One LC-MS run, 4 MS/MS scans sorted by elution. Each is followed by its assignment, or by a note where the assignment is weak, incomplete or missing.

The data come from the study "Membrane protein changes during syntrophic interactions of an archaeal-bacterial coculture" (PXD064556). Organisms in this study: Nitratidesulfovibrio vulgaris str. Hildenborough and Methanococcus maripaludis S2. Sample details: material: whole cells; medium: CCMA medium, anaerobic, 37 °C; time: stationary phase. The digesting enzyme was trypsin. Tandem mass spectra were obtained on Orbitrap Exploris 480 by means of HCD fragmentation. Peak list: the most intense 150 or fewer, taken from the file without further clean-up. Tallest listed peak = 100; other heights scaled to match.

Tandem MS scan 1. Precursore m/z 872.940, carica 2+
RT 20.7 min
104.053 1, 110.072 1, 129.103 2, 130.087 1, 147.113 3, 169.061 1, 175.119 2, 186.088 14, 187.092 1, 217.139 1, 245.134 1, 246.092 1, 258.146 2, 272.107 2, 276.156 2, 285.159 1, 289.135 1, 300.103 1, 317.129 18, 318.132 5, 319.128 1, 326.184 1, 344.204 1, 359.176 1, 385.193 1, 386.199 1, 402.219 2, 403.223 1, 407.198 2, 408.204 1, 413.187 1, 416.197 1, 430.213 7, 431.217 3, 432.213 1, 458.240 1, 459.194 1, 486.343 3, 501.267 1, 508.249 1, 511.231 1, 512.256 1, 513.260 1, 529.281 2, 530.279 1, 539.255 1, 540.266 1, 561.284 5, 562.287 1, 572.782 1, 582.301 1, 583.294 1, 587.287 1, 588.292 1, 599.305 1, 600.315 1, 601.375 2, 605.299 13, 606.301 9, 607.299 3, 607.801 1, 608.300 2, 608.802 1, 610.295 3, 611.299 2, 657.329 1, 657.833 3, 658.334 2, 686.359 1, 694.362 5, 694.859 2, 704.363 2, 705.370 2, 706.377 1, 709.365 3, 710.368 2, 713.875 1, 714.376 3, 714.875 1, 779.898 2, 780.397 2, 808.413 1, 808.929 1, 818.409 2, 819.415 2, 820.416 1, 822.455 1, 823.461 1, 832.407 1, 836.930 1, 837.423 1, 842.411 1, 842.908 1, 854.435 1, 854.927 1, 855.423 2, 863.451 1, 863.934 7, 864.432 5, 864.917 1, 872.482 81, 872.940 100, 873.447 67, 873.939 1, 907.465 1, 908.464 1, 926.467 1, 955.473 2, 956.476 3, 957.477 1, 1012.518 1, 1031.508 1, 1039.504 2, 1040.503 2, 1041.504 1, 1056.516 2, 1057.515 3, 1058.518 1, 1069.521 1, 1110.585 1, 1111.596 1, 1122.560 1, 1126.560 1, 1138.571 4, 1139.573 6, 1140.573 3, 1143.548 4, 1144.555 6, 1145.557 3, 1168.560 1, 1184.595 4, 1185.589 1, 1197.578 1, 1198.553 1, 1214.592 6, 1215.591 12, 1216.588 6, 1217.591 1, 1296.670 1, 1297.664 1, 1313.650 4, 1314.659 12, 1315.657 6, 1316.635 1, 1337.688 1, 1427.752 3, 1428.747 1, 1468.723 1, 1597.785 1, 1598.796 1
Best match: EIDSLRAQGVDMSPAR
Est. probability: 45%
Fragment assignments: y1 = 175.119; y5 = 561.284; y8 = 832.407; y10 = 1031.508; y13^2 = 694.362; y15^2 = 808.413; b6 = 714.376; b11 = 1184.595; y3-NH3 = 326.184; y15-H2O = 1597.785; b5-H2O = 540.266; precursor-H2O^2 = 863.934; precursor^2 = 872.940; immonium M = 104.053; y5 13C = 562.287; y13^2 13C = 694.859; precursor-H2O^2 13C = 864.432; precursor^2 13C = 873.447; b11 13C = 1185.589; y15-H2O 13C = 1598.796
Likely interfering peptide: ANMIVASTHNVPTMEK, 2+, precursor 871.94. Ions: y1 = 147.113; b2 = 186.088; y2 = 276.156; b3 = 317.129; y3 = 407.198; b4 = 430.213; y4 = 508.249; b5 = 529.281; y5 = 605.299; y6 = 704.363; y7 = 818.409; y8 = 955.473; b10 = 1039.504; y9 = 1056.516; b11 = 1138.571; y10 = 1143.548; y11 = 1214.592; y12 = 1313.650

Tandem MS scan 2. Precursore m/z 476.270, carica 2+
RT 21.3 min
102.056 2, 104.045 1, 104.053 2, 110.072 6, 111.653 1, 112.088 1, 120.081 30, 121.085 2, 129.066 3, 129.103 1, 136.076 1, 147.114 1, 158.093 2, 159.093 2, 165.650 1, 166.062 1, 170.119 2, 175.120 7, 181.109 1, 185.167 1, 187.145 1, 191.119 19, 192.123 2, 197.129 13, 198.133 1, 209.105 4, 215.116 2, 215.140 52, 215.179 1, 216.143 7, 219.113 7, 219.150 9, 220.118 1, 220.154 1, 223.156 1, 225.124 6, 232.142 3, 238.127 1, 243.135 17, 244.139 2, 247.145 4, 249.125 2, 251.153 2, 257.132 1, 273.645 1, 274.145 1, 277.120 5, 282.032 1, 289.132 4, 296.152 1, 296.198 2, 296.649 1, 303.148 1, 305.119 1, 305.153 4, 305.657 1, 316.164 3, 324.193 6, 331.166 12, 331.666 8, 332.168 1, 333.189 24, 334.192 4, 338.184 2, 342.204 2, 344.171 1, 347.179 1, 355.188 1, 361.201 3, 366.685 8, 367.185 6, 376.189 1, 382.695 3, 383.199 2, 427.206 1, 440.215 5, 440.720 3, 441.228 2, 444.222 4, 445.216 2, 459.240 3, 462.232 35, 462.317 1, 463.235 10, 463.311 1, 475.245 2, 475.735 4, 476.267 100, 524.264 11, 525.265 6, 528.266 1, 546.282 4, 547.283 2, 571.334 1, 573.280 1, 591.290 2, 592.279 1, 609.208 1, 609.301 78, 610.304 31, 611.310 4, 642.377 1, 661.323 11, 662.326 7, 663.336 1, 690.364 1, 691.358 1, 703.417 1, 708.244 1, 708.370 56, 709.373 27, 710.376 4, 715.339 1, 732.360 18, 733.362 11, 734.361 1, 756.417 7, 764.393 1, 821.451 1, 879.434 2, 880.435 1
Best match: unidentified
A peptide near this m/z would explain some peaks: EIVFETGR, 2+, precursor 475.75. Ions: y1 = 175.120; y2 = 232.142; b2 = 243.135; y3 = 333.189; b3 = 342.204; y4 = 462.232; y5 = 609.301; y6 = 708.370; y7 = 821.451

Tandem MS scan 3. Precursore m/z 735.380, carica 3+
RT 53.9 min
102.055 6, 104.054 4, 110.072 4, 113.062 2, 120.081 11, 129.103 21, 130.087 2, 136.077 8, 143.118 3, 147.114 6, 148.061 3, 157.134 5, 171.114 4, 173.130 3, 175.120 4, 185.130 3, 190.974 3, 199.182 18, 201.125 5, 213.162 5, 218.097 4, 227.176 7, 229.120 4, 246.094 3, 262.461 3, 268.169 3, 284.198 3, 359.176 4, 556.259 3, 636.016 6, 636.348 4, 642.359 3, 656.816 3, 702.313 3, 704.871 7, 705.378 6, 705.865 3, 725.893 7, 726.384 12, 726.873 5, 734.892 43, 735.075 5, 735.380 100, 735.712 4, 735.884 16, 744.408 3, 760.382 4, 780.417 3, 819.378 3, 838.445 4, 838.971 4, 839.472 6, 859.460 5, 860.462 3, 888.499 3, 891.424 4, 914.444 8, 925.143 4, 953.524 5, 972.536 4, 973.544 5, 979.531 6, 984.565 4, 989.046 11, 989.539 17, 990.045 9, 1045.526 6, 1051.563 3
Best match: no reliable match

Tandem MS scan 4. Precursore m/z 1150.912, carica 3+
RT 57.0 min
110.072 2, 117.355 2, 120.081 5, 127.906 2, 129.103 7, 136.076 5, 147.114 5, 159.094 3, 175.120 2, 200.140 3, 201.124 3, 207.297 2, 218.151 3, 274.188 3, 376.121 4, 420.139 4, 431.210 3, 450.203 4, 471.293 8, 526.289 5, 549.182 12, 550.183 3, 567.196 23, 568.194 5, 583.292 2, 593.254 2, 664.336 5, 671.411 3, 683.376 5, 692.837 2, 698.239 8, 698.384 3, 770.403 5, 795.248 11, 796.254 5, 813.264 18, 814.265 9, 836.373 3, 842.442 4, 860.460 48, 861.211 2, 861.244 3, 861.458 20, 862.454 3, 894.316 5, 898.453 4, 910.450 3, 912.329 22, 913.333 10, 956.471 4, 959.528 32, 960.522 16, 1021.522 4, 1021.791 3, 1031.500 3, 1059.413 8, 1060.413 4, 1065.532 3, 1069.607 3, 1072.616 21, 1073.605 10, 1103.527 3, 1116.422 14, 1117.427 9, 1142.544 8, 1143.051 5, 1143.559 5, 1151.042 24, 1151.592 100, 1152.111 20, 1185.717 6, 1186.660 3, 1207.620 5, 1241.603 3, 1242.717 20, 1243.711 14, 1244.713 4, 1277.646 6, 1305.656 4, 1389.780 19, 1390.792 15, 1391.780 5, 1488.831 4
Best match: DYVGSAIESALAQTYADLEIVVADDASPDPGVAK
Est. probability: 90%
Bonds covered: 10 of 33
Protein match: Glycosyltransferase 2-like domain-containing protein (DVU_0552, Q72EM5)
Position in protein: 14-47
Fragment assignments: y1 = 147.114; y2 = 218.151; y5 = 471.293; y7 = 683.376; y8 = 770.403; y10 = 956.471; y12 = 1142.544; y13 = 1241.603; b6 = 593.254; b13 = 1305.656; y1-H2O = 129.103; y2-H2O = 200.140; y2-NH3 = 201.124; a13 = 1277.646; immonium Y = 136.076